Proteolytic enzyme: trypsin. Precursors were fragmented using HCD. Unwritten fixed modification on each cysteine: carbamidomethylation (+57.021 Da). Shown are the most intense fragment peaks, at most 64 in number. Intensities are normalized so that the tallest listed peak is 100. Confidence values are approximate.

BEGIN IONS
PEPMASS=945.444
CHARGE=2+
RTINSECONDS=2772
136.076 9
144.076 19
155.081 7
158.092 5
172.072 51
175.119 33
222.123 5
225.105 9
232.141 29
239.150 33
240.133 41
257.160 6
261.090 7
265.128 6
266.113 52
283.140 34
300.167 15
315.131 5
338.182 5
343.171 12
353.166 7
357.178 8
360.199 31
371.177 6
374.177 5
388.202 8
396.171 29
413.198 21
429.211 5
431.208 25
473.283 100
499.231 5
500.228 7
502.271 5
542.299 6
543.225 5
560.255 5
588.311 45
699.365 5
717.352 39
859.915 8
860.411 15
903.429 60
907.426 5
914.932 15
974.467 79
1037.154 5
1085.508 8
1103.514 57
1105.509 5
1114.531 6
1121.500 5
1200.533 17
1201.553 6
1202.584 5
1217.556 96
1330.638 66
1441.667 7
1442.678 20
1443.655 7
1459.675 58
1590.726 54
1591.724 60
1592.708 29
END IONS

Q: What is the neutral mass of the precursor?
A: 1888.873 Da, obtained as 2 × (m/z − 1.00728).

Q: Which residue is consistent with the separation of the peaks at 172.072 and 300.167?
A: The gap equals 128.095 and corresponds to lysine (K), which has a residue mass of 128.095.

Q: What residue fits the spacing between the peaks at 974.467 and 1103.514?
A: A gap of 129.047 fits glutamate (E), residue mass 129.043.

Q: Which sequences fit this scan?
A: (+43.01)-QKMELNEAWEDLQGR
Reliability: 0.99

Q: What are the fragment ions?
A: a1 144.08, y1-NH3 158.09, b1 172.07, y1 175.12, y2 232.14, int. ME 261.09, b2-NH3 283.14, b2 300.17, int. NEA 315.13, y3-NH3 343.17, int. ELN 357.18, y3 360.20, int. MEL 374.18, b3-H2O 413.20, b3 431.21, y4 473.28, int. KMEL 502.27, b4-NH3 543.23, b4 560.26, y5 588.31, y6 717.35, y14++ 859.92, y14++ 13C 860.41, y7 903.43, y8 974.47, y9-H2O 1085.51, y9 1103.51, y10-NH3 1200.53, y10 1217.56, y11 1330.64, y12-H2O 1441.67, y12 1459.68, y13 1590.73, y13 13C 1591.72

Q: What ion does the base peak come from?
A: m/z 473.283 is labelled y4, which refers to the last 4 residues (LQGR), charge 1+.

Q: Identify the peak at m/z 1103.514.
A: m/z 1103.514: y9, the last 9 residues (EAWEDLQGR), charge 1+.

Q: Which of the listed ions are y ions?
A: y1, y2, y3, y4, y5, y6, y7, y8, y9, y10, y11, y12, y13 and y14.

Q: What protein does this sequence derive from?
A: Spectrin alpha chain, erythrocytic 1 (SPTA1, P02549), residues 1263 to 1277.